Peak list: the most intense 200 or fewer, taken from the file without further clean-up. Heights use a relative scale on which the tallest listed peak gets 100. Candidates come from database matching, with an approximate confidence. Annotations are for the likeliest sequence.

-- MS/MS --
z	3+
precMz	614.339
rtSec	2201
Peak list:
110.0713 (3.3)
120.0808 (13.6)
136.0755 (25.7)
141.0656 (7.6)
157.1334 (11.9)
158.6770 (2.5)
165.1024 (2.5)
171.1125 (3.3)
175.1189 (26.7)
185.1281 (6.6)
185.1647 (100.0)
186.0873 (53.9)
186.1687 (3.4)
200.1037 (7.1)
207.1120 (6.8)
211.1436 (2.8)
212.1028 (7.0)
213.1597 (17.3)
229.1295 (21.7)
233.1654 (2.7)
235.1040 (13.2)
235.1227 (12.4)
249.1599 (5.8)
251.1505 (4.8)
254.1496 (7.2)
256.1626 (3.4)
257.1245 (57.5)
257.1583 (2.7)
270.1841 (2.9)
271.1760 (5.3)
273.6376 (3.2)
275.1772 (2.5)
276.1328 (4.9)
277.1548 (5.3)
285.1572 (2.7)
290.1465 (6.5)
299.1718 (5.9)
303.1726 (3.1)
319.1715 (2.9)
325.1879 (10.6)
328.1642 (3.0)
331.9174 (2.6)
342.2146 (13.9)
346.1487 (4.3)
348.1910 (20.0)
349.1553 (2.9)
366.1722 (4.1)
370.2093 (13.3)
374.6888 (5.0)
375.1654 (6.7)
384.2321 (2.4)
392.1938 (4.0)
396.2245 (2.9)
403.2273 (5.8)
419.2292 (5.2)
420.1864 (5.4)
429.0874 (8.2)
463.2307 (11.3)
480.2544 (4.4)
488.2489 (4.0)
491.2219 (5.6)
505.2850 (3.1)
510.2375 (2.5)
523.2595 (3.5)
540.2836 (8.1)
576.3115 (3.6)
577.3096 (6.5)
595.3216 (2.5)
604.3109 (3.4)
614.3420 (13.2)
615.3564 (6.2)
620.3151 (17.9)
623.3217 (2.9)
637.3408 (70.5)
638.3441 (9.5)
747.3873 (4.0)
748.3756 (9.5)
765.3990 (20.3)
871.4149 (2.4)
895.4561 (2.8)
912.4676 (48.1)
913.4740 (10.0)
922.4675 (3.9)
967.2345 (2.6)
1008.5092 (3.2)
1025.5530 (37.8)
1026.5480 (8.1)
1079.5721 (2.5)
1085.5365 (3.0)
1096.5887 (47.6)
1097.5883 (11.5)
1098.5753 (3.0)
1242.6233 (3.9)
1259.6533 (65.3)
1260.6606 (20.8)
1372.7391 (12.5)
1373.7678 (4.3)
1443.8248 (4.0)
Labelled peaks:
175.1189 y1+ +R
290.1465 y2+ +D
403.2273 y3+ +L
540.2836 y4+ +H
637.3408 y5+ +P
319.1715 y5++
765.3990 y6+ +Q
912.4676 y7+ +F
1025.5530 y8+ +L
1096.5887 y9+ +A
1259.6533 y10+ +Y
1372.7391 y11+ +I
213.1597 b2+ +VI
270.1841 b3+ +G
523.2595 y4-NH3+
620.3151 y5-NH3+
747.3873 y6-H2O+
748.3756 y6-NH3+
374.6888 y6-NH3++
1079.5721 y9-NH3+
1242.6233 y10-NH3+
185.1647 a2+
614.3420 prec+++
157.1334 int AI-CO
171.1125 int IG
185.1281 int AI
186.0873 int GGA
200.1037 int GAA
249.1599 int IY-CO
251.1505 int HL
257.1245 int GGAA
276.1328 int FQ
277.1548 int IY
299.1718 int IGGA
348.1910 int AIY
419.2292 int AAIY
463.2307 int PHLD
110.0713 Imm-H
120.0808 Imm-F
136.0755 Imm-Y
186.1687 a2+ M+1
638.3441 y5+ M+1
913.4740 y7+ M+1
1026.5480 y8+ M+1
1097.5883 y9+ M+1
1260.6606 y10+ M+1
Leading candidate: VIGGAAIYALFQPHLDR - very strong, 99%
Molecular formula: C86H133N23O22; Backbone bonds with an ion: 13 of 16; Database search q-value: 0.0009; Source protein: Dihydrofolate reductase HdrA (hdrA, P15093); Protein positions: 99-115; Neutral mass: 1839.995 Da; Termini: one end was not made by the enzyme; Stretches of unproven order: V1-I2, G4-A6

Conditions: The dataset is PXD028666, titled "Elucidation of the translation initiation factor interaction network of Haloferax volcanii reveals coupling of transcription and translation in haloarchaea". Species sampled: Haloferax volcanii. The sample: material: cytoplasmic extract, nickel affinity eluate; extract: His6-tag co-affinity isolation, tryptic digest. Digestion was done with trypsin. Instrument and fragmentation method: LTQ Orbitrap Velos, HCD.